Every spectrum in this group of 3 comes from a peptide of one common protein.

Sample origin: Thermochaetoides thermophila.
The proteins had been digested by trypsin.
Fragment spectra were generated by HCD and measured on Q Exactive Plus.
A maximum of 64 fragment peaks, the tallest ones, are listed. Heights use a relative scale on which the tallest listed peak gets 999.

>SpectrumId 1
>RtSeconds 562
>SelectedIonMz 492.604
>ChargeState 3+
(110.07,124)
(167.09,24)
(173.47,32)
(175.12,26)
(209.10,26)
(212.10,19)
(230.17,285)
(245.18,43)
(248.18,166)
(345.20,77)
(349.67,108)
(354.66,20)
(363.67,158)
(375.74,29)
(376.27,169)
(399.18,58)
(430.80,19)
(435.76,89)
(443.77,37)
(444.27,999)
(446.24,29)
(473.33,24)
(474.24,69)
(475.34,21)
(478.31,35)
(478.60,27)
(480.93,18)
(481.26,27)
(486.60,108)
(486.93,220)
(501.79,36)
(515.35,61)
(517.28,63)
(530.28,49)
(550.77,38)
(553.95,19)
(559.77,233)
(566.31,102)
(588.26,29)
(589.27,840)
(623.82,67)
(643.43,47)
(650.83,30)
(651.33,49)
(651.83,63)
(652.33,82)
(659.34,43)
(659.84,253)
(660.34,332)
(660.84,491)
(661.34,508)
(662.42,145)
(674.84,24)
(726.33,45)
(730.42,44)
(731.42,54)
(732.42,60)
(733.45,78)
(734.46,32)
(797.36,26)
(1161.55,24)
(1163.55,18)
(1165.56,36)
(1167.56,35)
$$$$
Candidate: [+229.1629]-DEDHAFRK[+229.1629]
Probability: 99%
Alternatives: n/a
Peak assignments: 376.27 y1, 375.74 y4^2, 444.27 y5^2, 501.79 y6^2, 566.31 y7^2, 345.20 b1, 474.24 b2, 589.27 b3, 726.33 b4, 363.67 b4^2, 797.36 b5, 399.18 b5^2, 550.77 b7^2, 515.35 y2-NH3, 662.42 y3-NH3, 733.45 y4-NH3, 435.76 y5-NH3^2, 354.66 b4-H2O^2, 446.24 a2, 486.60 parent-H2O^3, 486.93 parent-NH3^3, 209.10 internal HA, 110.07 imm H, 230.17 cleaved tag

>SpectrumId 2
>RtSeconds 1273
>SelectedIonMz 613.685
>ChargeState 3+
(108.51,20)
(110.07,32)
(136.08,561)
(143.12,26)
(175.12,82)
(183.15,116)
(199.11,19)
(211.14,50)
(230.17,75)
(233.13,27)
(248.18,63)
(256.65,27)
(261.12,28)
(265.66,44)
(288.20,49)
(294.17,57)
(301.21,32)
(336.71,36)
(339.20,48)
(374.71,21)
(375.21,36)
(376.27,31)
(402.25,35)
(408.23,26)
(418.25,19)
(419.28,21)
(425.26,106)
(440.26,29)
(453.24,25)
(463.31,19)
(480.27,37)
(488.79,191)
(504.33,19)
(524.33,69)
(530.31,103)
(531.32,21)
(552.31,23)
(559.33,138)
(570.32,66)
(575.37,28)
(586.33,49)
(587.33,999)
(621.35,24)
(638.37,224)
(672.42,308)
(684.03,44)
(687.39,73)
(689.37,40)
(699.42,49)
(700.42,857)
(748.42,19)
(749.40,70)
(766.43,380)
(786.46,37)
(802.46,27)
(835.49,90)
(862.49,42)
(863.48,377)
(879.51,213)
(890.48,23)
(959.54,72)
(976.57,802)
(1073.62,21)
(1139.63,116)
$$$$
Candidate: [+229.1629]-ATQGIYPLQNVHIR
Probability: 99%
Alternatives: n/a
Peak assignments: 175.12 y1, 288.20 y2, 425.26 y3, 524.33 y4, 638.37 y5, 766.43 y6, 879.51 y7, 440.26 y7^2, 976.57 y8, 488.79 y8^2, 1139.63 y9, 570.32 y9^2, 301.21 b1, 402.25 b2, 530.31 b3, 587.33 b4, 700.42 b5, 863.48 b6, 1073.62 b8, 408.23 y3-NH3, 621.35 y5-NH3, 749.40 y6-NH3, 375.21 y6-NH3^2, 862.49 y7-NH3, 959.54 y8-NH3, 480.27 y8-NH3^2, 672.42 a5, 835.49 a6, 183.15 internal PL-CO, 211.14 internal PL, 233.13 internal YP-CO, 261.12 internal YP, 339.20 internal PLQ, 453.24 internal PLQN, 552.31 internal PLQNV, 689.37 internal PLQNVH, 110.07 imm H, 136.08 imm Y, 230.17 cleaved tag

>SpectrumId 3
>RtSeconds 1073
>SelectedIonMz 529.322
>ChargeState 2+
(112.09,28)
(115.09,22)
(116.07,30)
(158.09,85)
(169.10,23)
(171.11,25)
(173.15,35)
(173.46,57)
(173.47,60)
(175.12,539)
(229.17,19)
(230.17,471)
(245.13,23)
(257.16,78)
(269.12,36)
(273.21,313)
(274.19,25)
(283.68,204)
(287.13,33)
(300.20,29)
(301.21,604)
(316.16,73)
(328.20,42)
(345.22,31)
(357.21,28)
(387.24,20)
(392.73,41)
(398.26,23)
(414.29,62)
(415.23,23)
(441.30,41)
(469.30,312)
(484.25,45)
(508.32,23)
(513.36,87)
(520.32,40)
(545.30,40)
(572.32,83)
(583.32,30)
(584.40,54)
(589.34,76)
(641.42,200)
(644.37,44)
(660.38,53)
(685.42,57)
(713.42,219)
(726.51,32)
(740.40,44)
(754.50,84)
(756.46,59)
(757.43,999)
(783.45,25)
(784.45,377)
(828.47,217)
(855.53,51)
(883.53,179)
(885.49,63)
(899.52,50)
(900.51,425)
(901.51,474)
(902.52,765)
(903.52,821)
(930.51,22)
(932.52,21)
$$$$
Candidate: [+229.1629]-APAPFAVR
Probability: 99%
Alternatives: n/a
Peak assignments: 175.12 y1, 274.19 y2, 345.22 y3, 589.34 y5, 660.38 y6, 757.43 y7, 301.21 b1, 398.26 b2, 469.30 b3, 713.42 b5, 784.45 b6, 158.09 y1-NH3, 257.16 y2-NH3, 328.20 y3-NH3, 572.32 y5-NH3, 740.40 y7-NH3, 273.21 a1, 441.30 a3, 685.42 a5, 756.46 a6, 520.32 parent-H2O^2, 169.10 internal PA, 171.11 internal AV, 245.13 internal PF, 316.16 internal APF, 415.23 internal PFAV, 484.25 internal PAPFA, 583.32 internal PAPFAV, 112.09 imm R-NH3, 230.17 cleaved tag
Probable co-eluting peptide: [+229.1629]-AIVQLER (2+, m/z 529.33): 414.29 b2, 513.36 b3, 545.30 y4, 641.42 b4, 644.37 y5, 754.50 b5

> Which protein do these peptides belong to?
Small ribosomal subunit protein eS1 (RPS1, G0S7T8, Chaetomium thermophilum).

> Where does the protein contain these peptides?
APAPFAVR (34-41), DEDHAFRK (76-83), ATQGIYPLQNVHIR (200-213).

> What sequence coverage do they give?
Coverage by residue: 30 of 255 (12%).